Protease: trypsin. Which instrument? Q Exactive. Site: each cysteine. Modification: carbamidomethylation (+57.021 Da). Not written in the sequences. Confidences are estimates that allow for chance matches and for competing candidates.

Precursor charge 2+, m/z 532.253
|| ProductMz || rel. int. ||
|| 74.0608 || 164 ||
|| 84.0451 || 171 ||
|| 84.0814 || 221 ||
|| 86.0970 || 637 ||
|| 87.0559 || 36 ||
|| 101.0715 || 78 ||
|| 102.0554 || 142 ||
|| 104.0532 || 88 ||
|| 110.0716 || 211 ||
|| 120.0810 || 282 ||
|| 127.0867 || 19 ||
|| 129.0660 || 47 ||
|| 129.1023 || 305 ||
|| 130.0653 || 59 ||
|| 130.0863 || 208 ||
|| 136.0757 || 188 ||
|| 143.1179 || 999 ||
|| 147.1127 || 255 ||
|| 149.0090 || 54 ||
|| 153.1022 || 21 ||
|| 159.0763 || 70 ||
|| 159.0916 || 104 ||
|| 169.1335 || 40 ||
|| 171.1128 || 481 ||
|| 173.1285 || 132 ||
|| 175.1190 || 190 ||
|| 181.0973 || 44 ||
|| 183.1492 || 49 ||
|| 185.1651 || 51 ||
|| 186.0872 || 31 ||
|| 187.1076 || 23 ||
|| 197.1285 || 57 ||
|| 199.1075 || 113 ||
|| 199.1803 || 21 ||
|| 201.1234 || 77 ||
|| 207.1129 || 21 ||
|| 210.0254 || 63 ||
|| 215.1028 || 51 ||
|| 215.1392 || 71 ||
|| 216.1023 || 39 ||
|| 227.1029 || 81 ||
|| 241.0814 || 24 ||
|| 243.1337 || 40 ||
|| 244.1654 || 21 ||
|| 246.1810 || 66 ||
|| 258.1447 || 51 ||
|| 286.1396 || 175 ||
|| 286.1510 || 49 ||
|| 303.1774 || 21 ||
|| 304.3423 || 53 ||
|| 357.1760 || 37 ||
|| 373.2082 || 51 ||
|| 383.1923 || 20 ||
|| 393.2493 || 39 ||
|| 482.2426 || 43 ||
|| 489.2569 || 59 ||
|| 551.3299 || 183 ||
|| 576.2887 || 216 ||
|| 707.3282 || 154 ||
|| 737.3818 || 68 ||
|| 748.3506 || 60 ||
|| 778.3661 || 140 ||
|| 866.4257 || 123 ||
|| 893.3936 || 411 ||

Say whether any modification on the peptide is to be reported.
Negative.

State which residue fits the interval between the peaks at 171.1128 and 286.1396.
Subtraction gives 115.0268, which matches the residue mass of aspartate (D) (115.0269).

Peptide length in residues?
Its length is 9 residues.

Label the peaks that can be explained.
84.0451 Q-17 immonium
101.0715 Q immonium
104.0532 M immonium
143.1179 a2
153.1022 b2-18
159.0916 W immonium
171.1128 b2
175.1190 y1
258.1447 a3
286.1396 b3
286.1510 y2-17
303.1774 y2
357.1760 b4
489.2569 y3
576.2887 y4
707.3282 y5
778.3661 y6
893.3936 y7

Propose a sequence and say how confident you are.
1. AVDAMSWQR, 0.99

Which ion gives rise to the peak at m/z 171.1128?
Peak at m/z 171.1128, assigned b2: the first 2 residues (AV), charge 1+.

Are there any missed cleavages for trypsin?
The peptide contains none.

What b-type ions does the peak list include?
b2, b3 and b4.

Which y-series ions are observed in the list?
y1, y2, y3, y4, y5, y6 and y7.